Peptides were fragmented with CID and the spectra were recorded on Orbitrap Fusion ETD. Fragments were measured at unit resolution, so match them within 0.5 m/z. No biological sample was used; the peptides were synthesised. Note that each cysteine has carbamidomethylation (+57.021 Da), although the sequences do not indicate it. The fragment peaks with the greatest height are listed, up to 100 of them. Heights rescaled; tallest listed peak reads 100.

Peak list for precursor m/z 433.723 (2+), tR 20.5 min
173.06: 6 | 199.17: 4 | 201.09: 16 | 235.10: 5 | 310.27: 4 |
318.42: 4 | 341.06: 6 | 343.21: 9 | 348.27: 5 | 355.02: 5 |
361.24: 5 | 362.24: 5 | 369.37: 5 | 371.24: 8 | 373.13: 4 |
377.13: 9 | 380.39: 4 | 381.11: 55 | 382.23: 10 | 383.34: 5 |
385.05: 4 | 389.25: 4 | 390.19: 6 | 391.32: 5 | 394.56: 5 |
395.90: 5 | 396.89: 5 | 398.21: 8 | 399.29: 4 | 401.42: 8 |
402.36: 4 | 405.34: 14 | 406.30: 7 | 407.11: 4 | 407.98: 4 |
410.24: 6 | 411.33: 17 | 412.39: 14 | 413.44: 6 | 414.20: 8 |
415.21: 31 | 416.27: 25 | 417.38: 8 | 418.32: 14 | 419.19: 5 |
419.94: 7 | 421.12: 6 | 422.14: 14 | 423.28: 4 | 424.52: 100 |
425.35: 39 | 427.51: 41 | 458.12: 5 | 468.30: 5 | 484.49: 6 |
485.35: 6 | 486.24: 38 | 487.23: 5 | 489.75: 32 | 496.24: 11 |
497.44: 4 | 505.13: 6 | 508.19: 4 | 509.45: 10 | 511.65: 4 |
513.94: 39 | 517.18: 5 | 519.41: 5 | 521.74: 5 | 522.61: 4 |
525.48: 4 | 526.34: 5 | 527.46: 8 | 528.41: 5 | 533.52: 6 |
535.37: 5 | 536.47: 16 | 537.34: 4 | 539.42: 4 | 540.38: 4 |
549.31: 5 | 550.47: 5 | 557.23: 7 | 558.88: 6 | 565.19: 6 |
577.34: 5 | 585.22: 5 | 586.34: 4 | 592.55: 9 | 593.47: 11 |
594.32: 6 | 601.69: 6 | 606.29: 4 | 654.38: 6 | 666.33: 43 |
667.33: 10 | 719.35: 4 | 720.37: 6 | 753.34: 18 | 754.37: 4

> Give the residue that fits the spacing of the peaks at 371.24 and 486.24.
The difference is 115.00, which corresponds to aspartate (D), residue mass 115.03.

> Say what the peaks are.
* 381.11 = y3 +PHQ
* 496.24 = y4 +D
* 666.33 = y6 +GL
* 753.34 = y7 +S
* 377.13 = y7^2
* 201.09 = b2 +IS
* 371.24 = b4 +GL
* 486.24 = b5 +D
* 720.37 = b7 +PH
* 343.21 = a4
* 424.52 = precursor-H2O^2
* 382.23 = y3 M+1
* 487.23 = b5 M+1
* 667.33 = y6 M+1
* 754.37 = y7 M+1

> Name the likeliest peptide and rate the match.
1. ISGLDPHQ, 99%

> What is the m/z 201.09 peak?
The peak at m/z 201.09 is assigned to b2, which represents the first 2 residues (IS), charge 1+.

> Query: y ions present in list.
y3, y4, y6 and y7.

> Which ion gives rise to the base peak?
Ion precursor-H2O^2 is the peak at m/z 424.52: the whole peptide after loss of water.